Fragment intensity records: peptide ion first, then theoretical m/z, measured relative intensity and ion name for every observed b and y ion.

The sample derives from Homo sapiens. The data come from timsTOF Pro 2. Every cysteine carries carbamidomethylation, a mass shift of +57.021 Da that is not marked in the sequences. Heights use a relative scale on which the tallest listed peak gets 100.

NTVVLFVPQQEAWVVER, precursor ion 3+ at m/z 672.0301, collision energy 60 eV
<peaks>
* m/z 304.162, int 63.5, annotation y2
* m/z 315.166, int 58.3, annotation b3
* m/z 403.230, int 83.3, annotation y3
* m/z 414.235, int 50.0, annotation b4
* m/z 502.298, int 100.0, annotation y4
* m/z 621.317, int 64.6, annotation y10^2
* m/z 688.378, int 83.3, annotation y5
* m/z 759.415, int 54.2, annotation y6
* m/z 888.457, int 67.7, annotation y7
* m/z 1016.516, int 57.3, annotation y8
* m/z 1126.625, int 25.0, annotation b10
* m/z 1144.575, int 47.9, annotation y9
* m/z 1241.627, int 44.8, annotation y10
</peaks>

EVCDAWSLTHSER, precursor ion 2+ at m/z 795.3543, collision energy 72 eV
<peaks>
* m/z 391.194, int 41.7, annotation y3
* m/z 528.253, int 100.0, annotation y4
* m/z 575.213, int 43.1, annotation b5
* m/z 629.300, int 84.7, annotation y5
* m/z 742.384, int 26.4, annotation y6
* m/z 829.416, int 31.9, annotation y7
* m/z 1015.496, int 100.0, annotation y8
* m/z 1086.533, int 12.5, annotation y9
* m/z 1201.560, int 54.2, annotation y10
* m/z 1361.590, int 15.3, annotation y11
</peaks>

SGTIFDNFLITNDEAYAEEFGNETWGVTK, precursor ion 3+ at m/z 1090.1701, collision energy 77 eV
<peaks>
* m/z 248.160, int 68.3, annotation y2
* m/z 347.229, int 43.3, annotation y3
* m/z 404.250, int 100.0, annotation y4
* m/z 506.261, int 30.0, annotation b5
* m/z 590.330, int 38.3, annotation y5
* m/z 621.288, int 32.5, annotation b6
* m/z 691.377, int 18.3, annotation y6
* m/z 735.331, int 60.0, annotation b7
* m/z 815.873, int 55.0, annotation y14^2
* m/z 820.420, int 16.7, annotation y7
* m/z 882.399, int 25.0, annotation b8
* m/z 934.463, int 36.7, annotation y8
* m/z 973.426, int 36.7, annotation y17^2
* m/z 991.484, int 32.5, annotation y9
* m/z 995.483, int 52.5, annotation b9
* m/z 1108.567, int 16.7, annotation b10
* m/z 1138.553, int 33.3, annotation y10
* m/z 1267.590, int 50.0, annotation y22^2
* m/z 1396.638, int 26.7, annotation y12
* m/z 1467.675, int 18.3, annotation y13
* m/z 1630.738, int 35.0, annotation y14
* m/z 1872.865, int 28.3, annotation b17
</peaks>

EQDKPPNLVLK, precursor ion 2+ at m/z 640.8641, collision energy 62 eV
<peaks>
* m/z 586.392, int 100.0, annotation y5
* m/z 598.283, int 94.9, annotation b5
* m/z 683.445, int 50.0, annotation y6
* m/z 695.336, int 82.0, annotation b6
* m/z 780.498, int 34.6, annotation y7
* m/z 809.379, int 70.5, annotation b7
* m/z 922.463, int 80.8, annotation b8
* m/z 1023.620, int 39.7, annotation y9
</peaks>

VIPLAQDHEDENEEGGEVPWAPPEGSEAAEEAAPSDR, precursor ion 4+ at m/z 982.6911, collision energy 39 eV
<peaks>
* m/z 175.119, int 89.5, annotation y1
* m/z 213.160, int 52.4, annotation b2
* m/z 237.619, int 100.0, annotation y4^2
* m/z 377.178, int 90.5, annotation y3
* m/z 474.231, int 94.3, annotation y4
* m/z 545.268, int 99.0, annotation y5
* m/z 616.305, int 60.0, annotation y6
* m/z 624.299, int 76.2, annotation b11^2
* m/z 745.348, int 73.3, annotation y7
* m/z 758.332, int 47.6, annotation y15^2
* m/z 806.858, int 72.4, annotation y16^2
* m/z 810.363, int 76.2, annotation b14^2
* m/z 874.390, int 53.3, annotation y8
* m/z 874.478, int 26.7, annotation b8
* m/z 945.427, int 51.4, annotation y9
* m/z 1003.521, int 67.6, annotation b9
* m/z 1016.464, int 24.8, annotation y10
* m/z 1145.507, int 28.6, annotation y11
* m/z 1219.541, int 20.0, annotation y24^2
* m/z 1232.539, int 9.5, annotation y12
* m/z 1247.590, int 53.3, annotation b11
* m/z 1289.560, int 38.1, annotation y13
* m/z 1361.633, int 47.6, annotation b12
* m/z 1418.603, int 40.0, annotation y14
* m/z 1490.676, int 39.0, annotation b13
* m/z 1515.656, int 43.8, annotation y15
* m/z 1612.708, int 46.7, annotation y16
* m/z 1619.718, int 8.6, annotation b14
* m/z 1676.740, int 37.1, annotation b15
* m/z 1683.746, int 8.6, annotation y17
* m/z 1733.761, int 21.9, annotation b16
* m/z 1819.806, int 9.5, annotation b35^2
* m/z 1862.804, int 51.4, annotation b17
* m/z 1869.825, int 18.1, annotation y18
* m/z 1961.872, int 60.0, annotation b18
* m/z 1966.878, int 21.9, annotation y19
</peaks>

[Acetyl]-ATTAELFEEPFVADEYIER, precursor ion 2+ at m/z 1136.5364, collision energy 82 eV
<peaks>
* m/z 175.119, int 20.1, annotation y1
* m/z 215.103, int 20.9, annotation b2
* m/z 304.162, int 16.4, annotation y2
* m/z 316.150, int 32.0, annotation b3
* m/z 387.187, int 64.0, annotation b4
* m/z 417.246, int 24.1, annotation y3
* m/z 516.230, int 100.0, annotation b5
* m/z 580.309, int 56.6, annotation y4
* m/z 629.314, int 68.0, annotation b6
* m/z 709.352, int 43.9, annotation y5
* m/z 776.383, int 10.3, annotation b7
* m/z 824.378, int 6.1, annotation y6
* m/z 895.416, int 21.4, annotation y7
* m/z 905.425, int 8.2, annotation b8
* m/z 994.484, int 8.5, annotation y8
* m/z 1034.468, int 10.3, annotation b9
* m/z 1141.552, int 11.6, annotation y9
* m/z 1238.605, int 66.9, annotation y10
* m/z 1367.648, int 7.4, annotation y11
* m/z 1496.690, int 23.8, annotation y12
* m/z 1643.759, int 13.0, annotation y13
* m/z 1756.843, int 19.0, annotation y14
* m/z 1885.885, int 8.7, annotation y15
* m/z 1956.923, int 6.3, annotation y16
</peaks>

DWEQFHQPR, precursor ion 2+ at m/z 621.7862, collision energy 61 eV
<peaks>
* m/z 175.119, int 26.1, annotation y1
* m/z 272.172, int 89.7, annotation y2
* m/z 302.114, int 90.4, annotation b2
* m/z 400.230, int 43.4, annotation y3
* m/z 431.156, int 11.6, annotation b3
* m/z 537.289, int 66.9, annotation y4
* m/z 559.215, int 18.2, annotation b4
* m/z 684.358, int 95.0, annotation y5
* m/z 706.283, int 16.9, annotation b5
* m/z 812.416, int 60.9, annotation y6
* m/z 843.342, int 7.9, annotation b6
* m/z 941.459, int 100.0, annotation y7
</peaks>

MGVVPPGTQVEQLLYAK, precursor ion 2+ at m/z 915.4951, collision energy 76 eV
<peaks>
* m/z 189.069, int 52.3, annotation b2
* m/z 218.150, int 39.4, annotation y2
* m/z 288.138, int 100.0, annotation b3
* m/z 381.213, int 24.1, annotation y3
* m/z 387.206, int 16.2, annotation b4
* m/z 484.259, int 44.4, annotation b5
* m/z 494.297, int 26.9, annotation y4
* m/z 581.312, int 13.9, annotation b6
* m/z 607.381, int 20.4, annotation y5
* m/z 638.333, int 19.4, annotation b7
* m/z 735.440, int 20.8, annotation y6
* m/z 864.483, int 9.7, annotation y7
* m/z 963.551, int 30.1, annotation y8
* m/z 966.508, int 18.5, annotation b10
* m/z 1091.609, int 39.8, annotation y9
* m/z 1192.657, int 25.0, annotation y10
* m/z 1249.679, int 20.8, annotation y11
* m/z 1346.731, int 30.1, annotation y12
* m/z 1443.784, int 95.8, annotation y13
* m/z 1449.777, int 17.6, annotation b14
</peaks>